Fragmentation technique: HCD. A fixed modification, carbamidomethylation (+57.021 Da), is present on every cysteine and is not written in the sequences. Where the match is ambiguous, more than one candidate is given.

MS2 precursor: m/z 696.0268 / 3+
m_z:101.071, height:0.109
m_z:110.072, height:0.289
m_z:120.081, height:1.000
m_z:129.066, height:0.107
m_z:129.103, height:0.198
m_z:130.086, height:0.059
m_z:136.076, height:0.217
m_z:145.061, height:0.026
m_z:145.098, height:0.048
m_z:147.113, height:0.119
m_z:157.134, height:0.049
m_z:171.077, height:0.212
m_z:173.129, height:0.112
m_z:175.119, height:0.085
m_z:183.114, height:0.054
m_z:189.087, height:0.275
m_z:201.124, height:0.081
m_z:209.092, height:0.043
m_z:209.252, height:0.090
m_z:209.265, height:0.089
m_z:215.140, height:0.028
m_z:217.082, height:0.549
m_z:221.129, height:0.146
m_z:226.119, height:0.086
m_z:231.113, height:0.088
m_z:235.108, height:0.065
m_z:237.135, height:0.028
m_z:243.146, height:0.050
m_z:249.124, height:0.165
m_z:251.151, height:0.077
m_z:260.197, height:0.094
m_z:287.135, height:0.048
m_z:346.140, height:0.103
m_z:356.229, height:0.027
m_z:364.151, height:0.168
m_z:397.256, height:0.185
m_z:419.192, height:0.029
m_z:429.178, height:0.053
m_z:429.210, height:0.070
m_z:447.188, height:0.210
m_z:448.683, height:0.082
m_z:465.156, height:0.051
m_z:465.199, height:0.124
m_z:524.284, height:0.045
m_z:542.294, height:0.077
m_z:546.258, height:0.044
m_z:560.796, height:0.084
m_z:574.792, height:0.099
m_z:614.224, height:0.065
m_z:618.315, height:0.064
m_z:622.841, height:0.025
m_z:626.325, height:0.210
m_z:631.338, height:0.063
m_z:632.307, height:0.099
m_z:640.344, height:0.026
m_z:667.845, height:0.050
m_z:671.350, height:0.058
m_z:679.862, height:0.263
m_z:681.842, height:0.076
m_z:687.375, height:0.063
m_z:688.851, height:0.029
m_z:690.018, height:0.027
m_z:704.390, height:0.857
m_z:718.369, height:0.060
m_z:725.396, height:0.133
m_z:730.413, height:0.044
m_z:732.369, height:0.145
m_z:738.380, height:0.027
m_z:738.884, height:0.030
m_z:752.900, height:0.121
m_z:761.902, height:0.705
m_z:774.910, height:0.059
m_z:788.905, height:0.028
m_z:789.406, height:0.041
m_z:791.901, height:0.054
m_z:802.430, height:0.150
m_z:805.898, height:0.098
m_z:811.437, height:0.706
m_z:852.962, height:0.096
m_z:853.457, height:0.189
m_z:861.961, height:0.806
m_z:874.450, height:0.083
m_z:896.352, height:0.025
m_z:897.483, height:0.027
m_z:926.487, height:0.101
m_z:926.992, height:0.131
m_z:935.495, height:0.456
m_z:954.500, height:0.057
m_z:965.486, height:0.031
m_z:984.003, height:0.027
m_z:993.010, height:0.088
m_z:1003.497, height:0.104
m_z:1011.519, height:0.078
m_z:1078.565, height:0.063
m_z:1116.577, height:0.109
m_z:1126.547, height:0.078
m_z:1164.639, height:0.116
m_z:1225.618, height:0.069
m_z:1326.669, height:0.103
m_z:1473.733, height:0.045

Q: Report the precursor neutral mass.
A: Result 2085.059 Da; calc: (m/z − 1.00728) × 3.

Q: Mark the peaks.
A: 147.113 y1 +K | 260.197 y2 +I | 397.256 y3 +H | 626.325 y6 +GGD | 725.396 y7 +V | 853.457 y8 +Q | 954.500 y9 +T | 1164.639 y11 +PL | 704.390 y13^2 +SR | 761.902 y14^2 +D | 811.437 y15^2 +V | 861.961 y16^2 +T | 935.495 y17^2 +F | 993.010 y18^2 +D | 217.082 b2 +TD | 364.151 b3 +F | 465.199 b4 +T | 129.103 y1-H2O | 130.086 y1-NH3 | 752.900 y14-H2O^2 | 802.430 y15-H2O^2 | 852.962 y16-H2O^2 | 926.487 y17-H2O^2 | 984.003 y18-H2O^2 | 346.140 b3-H2O | 447.188 b4-H2O | 546.258 b5-H2O | 189.087 a2 | 690.018 p-H2O^3 | 173.129 internal TV-CO | 183.114 internal TV-H2O | 201.124 internal TV | 215.140 internal LT | 221.129 internal FT-CO | 231.113 internal FT-H2O | 249.124 internal FT | 251.151 internal HI | 101.071 immonium Q | 110.072 immonium H | 120.081 immonium F | 926.992 y17-H2O^2 13C

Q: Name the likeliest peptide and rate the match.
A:
1. TDFTVDSRPLTQVGGDHIK (99%)

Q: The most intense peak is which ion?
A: m/z 120.081 represents immonium F, namely the immonium ion of phenylalanine.